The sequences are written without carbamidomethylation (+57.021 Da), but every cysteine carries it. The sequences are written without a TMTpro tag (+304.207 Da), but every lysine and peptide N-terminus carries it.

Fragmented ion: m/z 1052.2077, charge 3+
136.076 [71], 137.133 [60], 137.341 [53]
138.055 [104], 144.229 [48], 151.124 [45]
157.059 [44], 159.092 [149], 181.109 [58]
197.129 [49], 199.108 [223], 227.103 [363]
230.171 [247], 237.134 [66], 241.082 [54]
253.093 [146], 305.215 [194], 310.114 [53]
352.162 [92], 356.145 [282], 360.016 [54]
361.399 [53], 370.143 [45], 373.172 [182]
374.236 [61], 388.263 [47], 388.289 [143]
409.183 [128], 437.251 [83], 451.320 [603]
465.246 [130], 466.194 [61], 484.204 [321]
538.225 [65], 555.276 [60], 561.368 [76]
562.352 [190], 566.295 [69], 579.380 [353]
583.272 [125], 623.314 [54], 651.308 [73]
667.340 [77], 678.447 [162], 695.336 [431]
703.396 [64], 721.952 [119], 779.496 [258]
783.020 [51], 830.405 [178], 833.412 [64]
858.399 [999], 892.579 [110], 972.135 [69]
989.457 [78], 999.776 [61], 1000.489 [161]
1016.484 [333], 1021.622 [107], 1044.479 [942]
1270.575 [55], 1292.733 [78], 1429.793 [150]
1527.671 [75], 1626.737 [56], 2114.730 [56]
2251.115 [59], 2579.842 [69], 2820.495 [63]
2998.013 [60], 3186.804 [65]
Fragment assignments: [(858.40, "b_4"), (1044.48, "b_5"), (451.32, "y_1"), (695.34, "b_3"), (227.10, "internal PE"), (579.38, "y_2"), (1016.48, "a_5"), (484.20, "internal PEEQ"), (356.15, "internal PEE"), (779.50, "y_4"), (199.11, "internal PE-CO"), (305.22, "intact tag"), (562.35, "y_2-NH3"), (830.41, "a_4"), (678.45, "y_3"), (1429.79, "y_10"), (159.09, "immonium W"), (253.09, "internal HD"), (465.25, "b_1"), (409.18, "internal VHDG"), (583.27, "internal PEEQV"), (892.58, "y_5"), (1021.62, "y_6"), (352.16, "internal VHD"), (437.25, "a_1"), (989.46, "b_13++"), (1292.73, "y_9"), (667.34, "a_3"), (561.37, "y_2-H2O"), (1527.67, "b_9"), (136.08, "immonium Y"), (566.30, "b_2"), (237.13, "internal VH"), (1626.74, "b_10"), (1270.58, "b_7"), (310.11, "internal HDG")]
Best match: CTEYWPEEQVVHDGVEITVQK
Confidence: 99%
Modifications: only the fixed ones; Elemental formula: C128[13C]14H218N30[15N]4O44S; Error: +2.4 ppm; Taxon: Rattus norvegicus; Order taken from the database: P6-E7, E8-Q9, G14-V15

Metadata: Species: Rattus norvegicus. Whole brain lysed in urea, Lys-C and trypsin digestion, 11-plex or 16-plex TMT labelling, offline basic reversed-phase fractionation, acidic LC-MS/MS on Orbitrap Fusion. Sample conditions: material: whole brain. Peptides were produced with trypsin as the protease. Acquisition details: instrument Orbitrap Fusion, fragmentation HCD.